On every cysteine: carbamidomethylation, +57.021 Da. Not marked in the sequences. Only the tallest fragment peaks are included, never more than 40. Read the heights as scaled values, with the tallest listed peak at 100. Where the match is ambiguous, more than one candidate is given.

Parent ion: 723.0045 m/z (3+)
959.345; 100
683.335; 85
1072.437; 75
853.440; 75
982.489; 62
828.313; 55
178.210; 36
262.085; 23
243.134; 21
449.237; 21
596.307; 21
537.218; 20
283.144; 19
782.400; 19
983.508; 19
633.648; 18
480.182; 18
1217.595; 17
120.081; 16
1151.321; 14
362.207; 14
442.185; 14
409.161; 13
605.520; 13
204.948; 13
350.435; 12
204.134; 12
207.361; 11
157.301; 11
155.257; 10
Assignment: MMQHDANMLIEAVSFSSAGK (confidence 99%)
Mods: none; Elemental formula: C91H147N25O30S3; Theoretical neutral mass: 2165.9908 Da; Explained intensity: 69%; Bonds covered: 11 of 19; Order not fixed by the main ion series: M1-N7, S17-A18, G19-K20
Assigned peaks:
  120.081 imm. F
  204.134 y2
  243.134 int(IE)
  362.207 y4
  449.237 y5
  480.182 b8++
  596.307 y6
  683.335 y7
  782.400 y8
  828.313 b7
  853.440 y9
  959.345 b8
  982.489 y10
  1072.437 b9

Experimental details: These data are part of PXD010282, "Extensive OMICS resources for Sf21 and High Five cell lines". Organisms in this study: Spodoptera frugiperda and Trichoplusia ni. Conditions of this sample: strain: High Five; material: cells; extract: tryptic peptides, high pH reversed-phase prefractionated; method: MaxQuant Andromeda peak list, HCD FTMS. Proteins were subjected to digestion with trypsin. Note that fragments of known charge are reported as if singly charged.